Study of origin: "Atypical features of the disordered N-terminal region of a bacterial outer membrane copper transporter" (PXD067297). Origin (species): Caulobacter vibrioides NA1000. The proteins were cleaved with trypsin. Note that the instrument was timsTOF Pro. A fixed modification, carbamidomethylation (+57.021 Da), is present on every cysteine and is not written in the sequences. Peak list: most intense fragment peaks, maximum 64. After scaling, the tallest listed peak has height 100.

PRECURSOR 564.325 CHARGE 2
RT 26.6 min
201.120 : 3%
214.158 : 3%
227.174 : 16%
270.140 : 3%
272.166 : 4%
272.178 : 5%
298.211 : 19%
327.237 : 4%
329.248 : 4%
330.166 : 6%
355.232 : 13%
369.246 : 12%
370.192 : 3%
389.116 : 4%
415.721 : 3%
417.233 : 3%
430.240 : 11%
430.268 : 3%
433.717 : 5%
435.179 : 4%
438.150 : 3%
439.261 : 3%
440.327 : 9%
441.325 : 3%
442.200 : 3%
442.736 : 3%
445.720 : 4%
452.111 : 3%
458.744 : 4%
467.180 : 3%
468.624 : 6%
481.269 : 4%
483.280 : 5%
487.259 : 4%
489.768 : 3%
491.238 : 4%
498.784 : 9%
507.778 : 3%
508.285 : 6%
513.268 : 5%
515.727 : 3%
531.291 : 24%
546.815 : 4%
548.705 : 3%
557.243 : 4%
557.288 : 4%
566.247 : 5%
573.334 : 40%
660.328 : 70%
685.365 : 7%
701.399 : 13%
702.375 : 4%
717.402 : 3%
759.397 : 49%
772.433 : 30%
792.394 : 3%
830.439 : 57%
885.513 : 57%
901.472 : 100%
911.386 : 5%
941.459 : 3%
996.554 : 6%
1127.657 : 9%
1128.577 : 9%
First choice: LLAAVETSAPR
Conf.: 99%
Modified residues: none | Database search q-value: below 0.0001 | From protein: Cupin domain transcriptional regulator (CCNA_02073, A0A0H3C8W9) | Position in protein: 72-82 | Organism: Caulobacter vibrioides | Precursor neutral mass: 1126.635 Da | Stretches of unproven order: S8-R11
Assigned peaks:
227.17	b2+
298.21	b3+
330.17	VET internal
369.25	b4+
415.72	y8++
430.24	y4+
507.78	y10++
531.29	y5+
660.33	y6+
759.40	y7+
830.44	y8+
901.47	y9+
996.55	y10-H2O+
Probable co-eluting peptide: LQLAQPTVTR, 2+, precursor 563.83. Ions: b3+ 355.23, y5+ 573.33, y7+ 772.43, y8+ 885.51